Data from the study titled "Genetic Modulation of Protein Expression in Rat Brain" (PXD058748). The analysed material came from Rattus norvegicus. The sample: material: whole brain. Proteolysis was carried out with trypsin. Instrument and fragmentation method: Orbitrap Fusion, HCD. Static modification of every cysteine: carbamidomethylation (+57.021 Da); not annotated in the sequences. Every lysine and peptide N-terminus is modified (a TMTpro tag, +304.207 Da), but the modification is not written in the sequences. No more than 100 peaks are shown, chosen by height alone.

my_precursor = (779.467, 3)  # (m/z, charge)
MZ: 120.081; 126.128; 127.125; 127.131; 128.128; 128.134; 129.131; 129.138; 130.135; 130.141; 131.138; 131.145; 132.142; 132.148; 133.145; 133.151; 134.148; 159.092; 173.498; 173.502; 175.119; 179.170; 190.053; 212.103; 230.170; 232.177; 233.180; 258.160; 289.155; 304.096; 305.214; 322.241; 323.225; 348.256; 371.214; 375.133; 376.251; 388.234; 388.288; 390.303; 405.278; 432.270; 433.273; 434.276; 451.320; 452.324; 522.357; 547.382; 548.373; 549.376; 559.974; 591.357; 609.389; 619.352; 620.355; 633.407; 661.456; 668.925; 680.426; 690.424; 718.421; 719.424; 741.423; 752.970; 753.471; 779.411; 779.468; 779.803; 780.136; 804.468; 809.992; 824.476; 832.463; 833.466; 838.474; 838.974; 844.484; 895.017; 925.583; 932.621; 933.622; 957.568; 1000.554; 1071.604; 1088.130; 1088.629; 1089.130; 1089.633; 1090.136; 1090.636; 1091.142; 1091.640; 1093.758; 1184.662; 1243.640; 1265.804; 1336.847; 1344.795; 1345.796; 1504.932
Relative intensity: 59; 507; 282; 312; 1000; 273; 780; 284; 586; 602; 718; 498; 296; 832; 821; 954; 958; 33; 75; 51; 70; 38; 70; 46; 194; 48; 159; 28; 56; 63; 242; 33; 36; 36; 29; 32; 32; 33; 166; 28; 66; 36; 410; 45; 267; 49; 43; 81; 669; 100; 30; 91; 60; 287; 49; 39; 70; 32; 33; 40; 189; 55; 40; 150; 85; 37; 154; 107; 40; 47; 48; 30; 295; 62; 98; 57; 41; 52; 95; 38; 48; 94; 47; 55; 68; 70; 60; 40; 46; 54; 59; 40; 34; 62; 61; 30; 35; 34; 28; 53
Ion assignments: {"451.320": "y1", "548.373": "y2", "661.456": "y3", "1093.758": "y4", "547.382": "y4++", "1265.804": "y6", "633.407": "y6++", "1336.847": "y7", "668.925": "y7++", "1504.932": "y9", "752.970": "y9++", "809.992": "y10++", "433.273": "b1", "619.352": "b2", "718.421": "b3", "832.463": "b4", "1000.554": "b6", "1243.640": "b9", "838.474": "b10++", "895.017": "b11++", "405.278": "a1", "591.357": "a2", "690.424": "a3", "804.468": "a4", "779.468": "parent+++", "212.103": "internal NP", "844.484": "internal PAAGDK", "159.092": "imm(W)", "305.214": "cleaved tag", "126.128": "tag reporter", "127.125": "tag reporter", "127.131": "tag reporter", "128.128": "tag reporter", "128.134": "tag reporter", "129.131": "tag reporter", "129.138": "tag reporter", "130.135": "tag reporter", "130.141": "tag reporter", "131.138": "tag reporter", "131.145": "tag reporter", "132.142": "tag reporter", "132.148": "tag reporter", "133.145": "tag reporter", "133.151": "tag reporter", "134.148": "tag reporter", "434.276": "b1 isotope", "452.324": "y1 isotope", "549.376": "y2 isotope", "620.355": "b2 isotope", "719.424": "b3 isotope", "753.471": "y9++ isotope", "779.803": "parent+++ isotope", "780.136": "parent+++ 2nd isotope", "833.466": "b4 isotope", "838.974": "b10++ isotope"}
Best hit: QWVNPAAGDKLPK
Assignment confidence: high
Other candidates: n/a
Modified residues: only the fixed ones
Cleavages seen: 10 of 12
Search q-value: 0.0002
Source protein: Haptoglobin (Hp, P06866)
Protein positions: 73-85
Species: Rattus norvegicus
Precursor neutral mass: 2335.379 Da
Order not shown by the fragments: P5-A6, G8-D9